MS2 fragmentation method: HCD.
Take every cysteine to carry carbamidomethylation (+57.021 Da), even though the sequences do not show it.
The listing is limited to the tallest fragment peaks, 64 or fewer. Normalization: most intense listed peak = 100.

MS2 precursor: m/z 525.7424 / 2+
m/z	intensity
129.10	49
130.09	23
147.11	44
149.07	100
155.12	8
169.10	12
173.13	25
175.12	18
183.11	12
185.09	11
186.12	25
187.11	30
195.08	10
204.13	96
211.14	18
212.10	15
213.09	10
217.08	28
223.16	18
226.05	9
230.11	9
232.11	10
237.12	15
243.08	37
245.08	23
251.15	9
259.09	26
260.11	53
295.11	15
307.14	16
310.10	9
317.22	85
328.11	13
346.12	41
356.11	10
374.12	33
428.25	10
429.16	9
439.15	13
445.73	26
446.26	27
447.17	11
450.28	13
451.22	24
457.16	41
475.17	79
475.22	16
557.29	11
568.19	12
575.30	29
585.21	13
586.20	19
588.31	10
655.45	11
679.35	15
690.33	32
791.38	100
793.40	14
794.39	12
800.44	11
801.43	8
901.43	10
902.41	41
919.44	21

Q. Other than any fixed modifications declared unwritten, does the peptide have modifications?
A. No, nothing to report.

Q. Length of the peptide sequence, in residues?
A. Residue count: 9.

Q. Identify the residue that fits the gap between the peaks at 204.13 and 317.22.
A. The match is leucine or isoleucine (L/I): gap 113.09, residue mass 113.08.

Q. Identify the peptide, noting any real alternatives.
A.
1. MQTDEEIGK (almost certain, 99%)

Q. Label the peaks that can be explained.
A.
- 791.38: y7
- 204.13: y2
- 317.22: y3
- 475.17: int TDEE
- 260.11: b2
- 129.10: y1-H2O
- 147.11: y1
- 346.12: int TDE
- 902.41: y8-NH3
- 243.08: b2-NH3
- 374.12: int DEE
- 690.33: y6
- 187.11: y2-NH3
- 575.30: y5
- 217.08: int TD
- 446.26: y4
- 259.09: int EE
- 186.12: y2-H2O
- 451.22: y8-H2O++
- 130.09: y1-NH3
- 245.08: int DE
- 919.44: y8
- 212.10: int QT-H2O
- 328.11: int TDE-H2O
- 557.29: y5-H2O
- 232.11: a2
- 428.25: y4-H2O
- 356.11: int DEE-H2O
- 901.43: y8-H2O
- 230.11: int QT

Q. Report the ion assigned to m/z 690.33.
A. The ion observed at m/z 690.33 is y6. It represents the last 6 residues (DEEIGK), charge 1+.